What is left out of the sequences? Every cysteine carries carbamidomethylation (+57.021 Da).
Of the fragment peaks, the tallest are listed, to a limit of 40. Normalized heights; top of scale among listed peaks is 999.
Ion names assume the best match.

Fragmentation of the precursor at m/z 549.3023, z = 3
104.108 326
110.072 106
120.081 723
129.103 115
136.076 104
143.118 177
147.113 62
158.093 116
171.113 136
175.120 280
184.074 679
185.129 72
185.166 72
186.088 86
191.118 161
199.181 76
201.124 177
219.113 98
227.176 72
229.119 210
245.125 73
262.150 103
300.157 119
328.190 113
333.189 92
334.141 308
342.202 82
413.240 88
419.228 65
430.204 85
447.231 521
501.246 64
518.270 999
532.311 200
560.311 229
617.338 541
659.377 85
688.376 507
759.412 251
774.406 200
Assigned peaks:
175.120,y1 +R
262.150,y2 +S
333.189,y3 +A
518.270,y5 +AN
617.338,y6 +V
688.376,y7 +A
759.412,y8 +A
219.113,b2 +FA
334.141,b3 +D
447.231,b4 +L
560.311,b5 +L
659.377,b6 +V
774.406,b7 +D
158.093,y1-17
245.125,y2-17
430.204,y4-17
501.246,y5-17
191.118,a2
419.228,a4
532.311,a5
143.118,internal-AV-28
171.113,internal-AV
185.129,internal-LA
186.088,internal-AN
199.181,internal-LL-28
201.124,internal-DL-28
227.176,internal-LL
229.119,internal-DL
300.157,internal-ADL
328.190,internal-LVD
342.202,internal-DLL
413.240,internal-ADLL
120.081,F immonium
Proposed peptide: FADLLVDLAAVANASR - 0.99
Modified residues: none
Molecular formula: C73H120N20O23
Share of listed intensity explained: 83%
Bonds covered: 13 of 15
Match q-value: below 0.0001

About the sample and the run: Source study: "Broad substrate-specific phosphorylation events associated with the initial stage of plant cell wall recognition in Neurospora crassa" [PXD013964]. The sample was taken from Neurospora crassa. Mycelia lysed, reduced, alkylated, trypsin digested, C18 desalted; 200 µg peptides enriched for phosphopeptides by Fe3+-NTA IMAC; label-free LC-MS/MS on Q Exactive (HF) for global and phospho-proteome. Sample details: strain: FGSC 2489; genotype: wild type; medium: Vogel's salts, pre-grown on 2% sucrose; treatment: D-xylose; dose: 2 mM; time: 2 minute. Cleavage enzyme: trypsin.